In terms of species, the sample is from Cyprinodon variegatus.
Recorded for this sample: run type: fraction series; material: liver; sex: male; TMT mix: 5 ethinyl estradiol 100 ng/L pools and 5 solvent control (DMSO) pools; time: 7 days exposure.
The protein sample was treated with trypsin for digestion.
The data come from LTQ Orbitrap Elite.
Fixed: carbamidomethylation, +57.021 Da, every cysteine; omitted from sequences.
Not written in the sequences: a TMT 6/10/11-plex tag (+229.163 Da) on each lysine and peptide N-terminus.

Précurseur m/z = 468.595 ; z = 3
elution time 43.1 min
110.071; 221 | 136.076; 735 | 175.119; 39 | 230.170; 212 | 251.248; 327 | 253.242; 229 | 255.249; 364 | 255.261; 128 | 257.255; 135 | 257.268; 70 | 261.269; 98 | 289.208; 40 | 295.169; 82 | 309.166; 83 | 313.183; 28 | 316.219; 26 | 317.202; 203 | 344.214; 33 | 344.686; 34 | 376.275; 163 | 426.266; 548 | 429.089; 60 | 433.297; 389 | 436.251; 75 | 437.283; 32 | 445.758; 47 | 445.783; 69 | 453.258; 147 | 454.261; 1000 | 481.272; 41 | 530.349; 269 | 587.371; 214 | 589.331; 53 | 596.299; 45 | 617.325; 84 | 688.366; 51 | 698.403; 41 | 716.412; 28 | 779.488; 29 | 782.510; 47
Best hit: SHYAEGPGK - high, 99%
PTMs: only the fixed ones | Formula: C57[13C]8H100N14[15N]2O18 | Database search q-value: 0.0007 | Taxon: Cyprinodon variegatus | Precursor neutral mass: 1402.763 Da
Peak assignments:
110.071; 221 [H immonium] | 136.076; 735 [Y immonium] | 175.119; 39 [?] | 230.170; 212 [cleaved tag] | 251.248; 327 [?] | 253.242; 229 [?] | 255.249; 364 [?] | 255.261; 128 [?] | 257.255; 135 [?] | 257.268; 70 [?] | 261.269; 98 [?] | 289.208; 40 [a(1)+] | 295.169; 82 [?] | 309.166; 83 [b(3)++] | 313.183; 28 [?] | 316.219; 26 [?] | 317.202; 203 [b(1)+] | 344.214; 33 [?] | 344.686; 34 [b(4)++] | 376.275; 163 [y(1)+] | 426.266; 548 [a(2)+] | 429.089; 60 [?] | 433.297; 389 [y(2)+] | 436.251; 75 [b(2)-H2O+] | 437.283; 32 [?] | 445.758; 47 [?] | 445.783; 69 [?] | 453.258; 147 [?] | 454.261; 1000 [b(2)+] | 481.272; 41 [?] | 530.349; 269 [y(3)+] | 587.371; 214 [y(4)+] | 589.331; 53 [a(3)+] | 596.299; 45 [?] | 617.325; 84 [b(3)+] | 688.366; 51 [b(4)+] | 698.403; 41 [y(5)-H2O+] | 716.412; 28 [y(5)+] | 779.488; 29 [?] | 782.510; 47 [?]